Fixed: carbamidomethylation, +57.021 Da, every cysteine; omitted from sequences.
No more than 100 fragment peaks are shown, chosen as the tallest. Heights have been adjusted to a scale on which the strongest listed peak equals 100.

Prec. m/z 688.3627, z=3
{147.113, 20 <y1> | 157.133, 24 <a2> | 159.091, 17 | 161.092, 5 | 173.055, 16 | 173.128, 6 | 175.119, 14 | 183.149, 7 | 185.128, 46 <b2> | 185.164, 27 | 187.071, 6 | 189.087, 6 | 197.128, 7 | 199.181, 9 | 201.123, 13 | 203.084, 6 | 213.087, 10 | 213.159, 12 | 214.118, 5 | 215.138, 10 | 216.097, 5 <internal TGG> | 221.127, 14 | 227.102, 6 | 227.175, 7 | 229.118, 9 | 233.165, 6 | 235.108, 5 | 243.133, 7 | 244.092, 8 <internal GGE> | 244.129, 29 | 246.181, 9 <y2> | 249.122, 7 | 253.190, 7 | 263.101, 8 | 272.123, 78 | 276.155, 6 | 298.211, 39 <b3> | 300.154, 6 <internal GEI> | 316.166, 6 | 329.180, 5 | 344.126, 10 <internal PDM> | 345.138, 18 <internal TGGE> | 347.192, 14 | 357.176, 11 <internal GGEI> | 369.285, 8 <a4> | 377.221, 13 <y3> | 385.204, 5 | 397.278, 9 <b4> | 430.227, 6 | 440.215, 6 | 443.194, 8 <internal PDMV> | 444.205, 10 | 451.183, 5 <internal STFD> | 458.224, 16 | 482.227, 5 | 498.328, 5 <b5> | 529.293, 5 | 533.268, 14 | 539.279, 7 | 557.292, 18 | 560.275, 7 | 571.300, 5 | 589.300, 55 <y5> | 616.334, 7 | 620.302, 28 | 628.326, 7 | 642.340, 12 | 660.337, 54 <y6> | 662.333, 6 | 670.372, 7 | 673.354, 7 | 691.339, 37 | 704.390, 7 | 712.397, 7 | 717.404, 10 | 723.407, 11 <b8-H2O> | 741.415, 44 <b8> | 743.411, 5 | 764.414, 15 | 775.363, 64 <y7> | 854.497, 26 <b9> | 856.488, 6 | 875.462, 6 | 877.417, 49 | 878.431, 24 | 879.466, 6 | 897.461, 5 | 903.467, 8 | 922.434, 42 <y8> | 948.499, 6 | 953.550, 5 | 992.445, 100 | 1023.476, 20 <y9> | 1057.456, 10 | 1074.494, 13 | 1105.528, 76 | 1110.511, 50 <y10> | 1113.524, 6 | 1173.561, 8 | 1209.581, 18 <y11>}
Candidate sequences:
* LALVTGGEIVSTFDAPDMVK: 99%
Calculated monoisotopic mass: 2062.0656 Da | Error: +0.3 ppm | Intensity explained: 39% | Backbone bonds with an ion: 15 of 19 | Organism: Nasonia vitripennis | Neutral mass: 2062.066 Da
Probable co-eluting peptide: DGVIDWASWAEK [z=2] - b2 173.06, b3 272.12, y2 276.16, y3 347.19, b4 385.20, y4 533.27, y5 620.30, y6 691.34, y7 877.42, y8 992.45, y9 1105.53

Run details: The sample is from Nasonia vitripennis. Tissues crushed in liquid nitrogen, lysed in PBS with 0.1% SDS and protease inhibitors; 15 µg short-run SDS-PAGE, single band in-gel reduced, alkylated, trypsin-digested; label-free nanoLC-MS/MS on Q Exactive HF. The enzyme used for digestion was trypsin. Instrument | Q Exactive HF.